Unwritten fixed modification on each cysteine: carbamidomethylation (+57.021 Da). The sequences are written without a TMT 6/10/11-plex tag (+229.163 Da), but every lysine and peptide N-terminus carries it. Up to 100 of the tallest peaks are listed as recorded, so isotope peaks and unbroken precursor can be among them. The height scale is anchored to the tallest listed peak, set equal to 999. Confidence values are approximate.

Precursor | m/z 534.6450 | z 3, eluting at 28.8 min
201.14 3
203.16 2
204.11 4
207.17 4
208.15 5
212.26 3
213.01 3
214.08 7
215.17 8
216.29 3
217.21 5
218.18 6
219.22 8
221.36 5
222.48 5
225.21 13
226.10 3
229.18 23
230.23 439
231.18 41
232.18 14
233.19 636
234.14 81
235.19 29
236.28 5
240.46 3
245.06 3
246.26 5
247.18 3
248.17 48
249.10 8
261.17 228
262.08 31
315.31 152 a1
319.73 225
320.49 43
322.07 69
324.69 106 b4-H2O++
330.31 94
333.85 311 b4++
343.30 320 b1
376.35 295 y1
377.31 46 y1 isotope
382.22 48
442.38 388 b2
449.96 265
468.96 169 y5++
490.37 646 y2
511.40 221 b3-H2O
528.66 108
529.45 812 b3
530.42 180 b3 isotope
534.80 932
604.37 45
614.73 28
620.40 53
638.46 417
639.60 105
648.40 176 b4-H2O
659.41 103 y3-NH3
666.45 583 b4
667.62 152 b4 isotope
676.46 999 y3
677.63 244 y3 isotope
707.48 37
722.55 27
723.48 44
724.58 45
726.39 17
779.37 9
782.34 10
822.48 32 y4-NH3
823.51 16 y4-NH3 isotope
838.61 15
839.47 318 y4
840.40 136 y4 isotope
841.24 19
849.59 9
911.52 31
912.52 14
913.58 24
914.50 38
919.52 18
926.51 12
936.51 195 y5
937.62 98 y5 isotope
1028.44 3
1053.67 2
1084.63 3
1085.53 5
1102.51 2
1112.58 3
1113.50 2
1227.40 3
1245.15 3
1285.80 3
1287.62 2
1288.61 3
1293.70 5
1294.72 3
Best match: IVSHPYWNK
Est. probability: 0.99
Calculated mass: 1600.9131 Da | Explained intensity: 60% | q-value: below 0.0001 | Protein: Chymotrypsin-like elastase family member 1 (Cela1, Q91X79) | Position in protein: 103-111 | Protein's organism: Mus musculus | Observed mass: 1600.913 Da

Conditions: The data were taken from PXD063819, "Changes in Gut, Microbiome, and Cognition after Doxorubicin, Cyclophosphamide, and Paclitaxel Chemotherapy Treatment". Taxonomy: Mus musculus. Enzyme used for proteolysis: trypsin. Mass spectrometer: Orbitrap Eclipse. Fragments were measured at unit resolution, so match them within 0.5 m/z.